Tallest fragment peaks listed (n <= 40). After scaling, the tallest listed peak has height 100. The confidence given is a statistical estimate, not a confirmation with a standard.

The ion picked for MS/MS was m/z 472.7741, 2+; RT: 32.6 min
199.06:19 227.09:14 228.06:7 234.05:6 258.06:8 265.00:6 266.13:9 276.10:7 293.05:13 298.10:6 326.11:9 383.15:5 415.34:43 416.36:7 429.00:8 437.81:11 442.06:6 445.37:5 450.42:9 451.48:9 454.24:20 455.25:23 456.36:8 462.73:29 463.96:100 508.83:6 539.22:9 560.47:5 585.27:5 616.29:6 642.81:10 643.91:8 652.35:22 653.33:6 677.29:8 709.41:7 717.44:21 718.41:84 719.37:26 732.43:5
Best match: ILQQLDSK
Probability correct: 0.90
Next best: -
PTMs: none
Calculated monoisotopic mass: 943.5338 Da
Error: -0.2 ppm
Share of listed intensity explained: 42%
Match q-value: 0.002
Protein: Receptor-type tyrosine-protein phosphatase beta (PTPRB, P23467)
Protein positions: 1920-1927
Taxon: Homo sapiens
Fragment annotation: 463.96 -> parent-H2O++, 718.41 -> y6, 719.37 -> y6 isotope, 199.06 -> a2, 227.09 -> b2, 234.05 -> y2, 445.37 -> y4-NH3

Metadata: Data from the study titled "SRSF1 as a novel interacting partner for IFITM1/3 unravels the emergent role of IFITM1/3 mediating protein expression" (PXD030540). Source species: Homo sapiens. Streptavidin pull-down of SBP-IFITM1 or empty SBP vector from SILAC-labelled SiHa cells; light and heavy eluates mixed; FASP trypsin digestion; C18 desalting; nano-LC C18 (50 cm) Orbitrap Elite Top20 DDA. Sample conditions: strain: SiHa; material: cell lysate streptavidin pull-down eluate; time: 48 h after transfection; extract: streptavidin affinity purification; silac mix: SBP-IFITM1 pull-down vs SBP-empty vector pull-down. Digestion enzyme: trypsin. The fragmentation method was CID, and the measurements were made on LTQ Orbitrap Elite. Fragment m/z values are accurate only to about 0.5.